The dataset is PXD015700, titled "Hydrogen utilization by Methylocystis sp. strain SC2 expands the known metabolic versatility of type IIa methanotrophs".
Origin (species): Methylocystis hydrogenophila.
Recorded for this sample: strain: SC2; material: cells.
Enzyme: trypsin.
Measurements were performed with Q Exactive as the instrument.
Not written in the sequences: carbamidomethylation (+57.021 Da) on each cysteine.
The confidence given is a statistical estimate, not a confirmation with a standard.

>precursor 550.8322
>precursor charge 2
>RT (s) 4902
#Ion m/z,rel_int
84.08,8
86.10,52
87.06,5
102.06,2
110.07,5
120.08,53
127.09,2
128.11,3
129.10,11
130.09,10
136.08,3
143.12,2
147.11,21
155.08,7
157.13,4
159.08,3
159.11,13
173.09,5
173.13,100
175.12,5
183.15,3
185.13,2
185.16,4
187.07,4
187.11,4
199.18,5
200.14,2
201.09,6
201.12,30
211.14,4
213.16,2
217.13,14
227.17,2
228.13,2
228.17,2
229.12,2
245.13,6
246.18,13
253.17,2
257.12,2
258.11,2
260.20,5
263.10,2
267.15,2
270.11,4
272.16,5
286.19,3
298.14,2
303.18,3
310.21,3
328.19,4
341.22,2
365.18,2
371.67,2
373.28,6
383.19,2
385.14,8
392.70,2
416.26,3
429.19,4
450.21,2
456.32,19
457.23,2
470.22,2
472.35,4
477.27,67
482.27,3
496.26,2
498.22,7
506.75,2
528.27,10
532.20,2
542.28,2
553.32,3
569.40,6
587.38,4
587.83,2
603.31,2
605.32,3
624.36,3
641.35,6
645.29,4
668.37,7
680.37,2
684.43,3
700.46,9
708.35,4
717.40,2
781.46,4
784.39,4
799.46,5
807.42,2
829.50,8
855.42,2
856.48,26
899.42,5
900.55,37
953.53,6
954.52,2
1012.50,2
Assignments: 173.13 [a2+], 86.10 [immonium L/I], 900.55 [y8+], 201.12 [b2+], 147.11 [y1+], 129.10 [y1-H2O+], 130.09 [y1-NH3+], 700.46 [y6+], 84.08 [immonium K-NH3], 829.50 [y7+], 373.28 [y3+], 260.20 [y2+], 272.16 [b3+], 472.35 [y4+], 328.19 [int(LDV)], 102.06 [immonium E], 457.23 [int(ELDV)], 383.19 [b4-H2O+]
Best hit: SIAELDVIIK [almost certain, 99%]
Mods: none
Elemental formula: C50H89N11O16
Intensity explained: 41%
Cleavages seen: 7 of 9
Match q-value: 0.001
Order not shown by the fragments: S1-I2, L5-D6